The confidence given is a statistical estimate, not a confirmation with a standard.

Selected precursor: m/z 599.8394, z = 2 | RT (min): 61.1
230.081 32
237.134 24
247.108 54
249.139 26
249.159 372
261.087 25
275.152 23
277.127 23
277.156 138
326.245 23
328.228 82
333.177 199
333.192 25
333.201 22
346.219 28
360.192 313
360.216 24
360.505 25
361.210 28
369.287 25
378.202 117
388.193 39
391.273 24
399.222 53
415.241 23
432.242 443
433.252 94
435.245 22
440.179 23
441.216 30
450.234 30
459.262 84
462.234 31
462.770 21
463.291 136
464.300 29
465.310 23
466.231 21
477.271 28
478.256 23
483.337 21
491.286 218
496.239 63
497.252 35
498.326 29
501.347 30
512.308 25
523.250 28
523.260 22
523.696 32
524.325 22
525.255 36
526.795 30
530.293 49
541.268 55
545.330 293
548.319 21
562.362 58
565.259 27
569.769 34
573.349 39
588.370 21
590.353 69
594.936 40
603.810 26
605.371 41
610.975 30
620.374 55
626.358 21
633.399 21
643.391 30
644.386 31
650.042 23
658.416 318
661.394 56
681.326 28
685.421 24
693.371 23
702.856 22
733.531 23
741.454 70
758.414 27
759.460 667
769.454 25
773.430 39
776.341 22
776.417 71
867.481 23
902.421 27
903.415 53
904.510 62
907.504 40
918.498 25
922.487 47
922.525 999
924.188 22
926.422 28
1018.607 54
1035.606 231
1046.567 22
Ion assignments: 333.177 [y3 +ADK]; 432.242 [y4 +V]; 545.330 [y5 +I]; 658.416 [y6 +L]; 759.460 [y7 +T]; 922.525 [y8 +Y]; 1035.606 [y9 +L]; 277.156 [b2 +YL]; 541.268 [b4 +YT]; 741.454 [y7-18]; 904.510 [y8-18]; 523.260 [b4-18]; 249.159 [a2]; 326.245 [int. LIV]; 360.192 [int. LYT-18]; 378.202 [int. LYT]; 399.222 [int. IVAD]; 491.286 [int. LYTL]
Best candidate: YLYTLIVADK - 0.99
Mods: none; Calculated mass: 1197.6645 Da; Precursor error: -0.2 ppm; Observed mass: 1197.664 Da; Order not fixed by the main ion series: A8-K10

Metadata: The sample was taken from Adineta vaga. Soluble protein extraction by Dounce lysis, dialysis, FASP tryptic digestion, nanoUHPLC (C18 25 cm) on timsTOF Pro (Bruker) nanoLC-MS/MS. Conditions of this sample: material: whole animal soluble protein extract. Enzyme: trypsin. What were the spectra measured on? timsTOF Pro.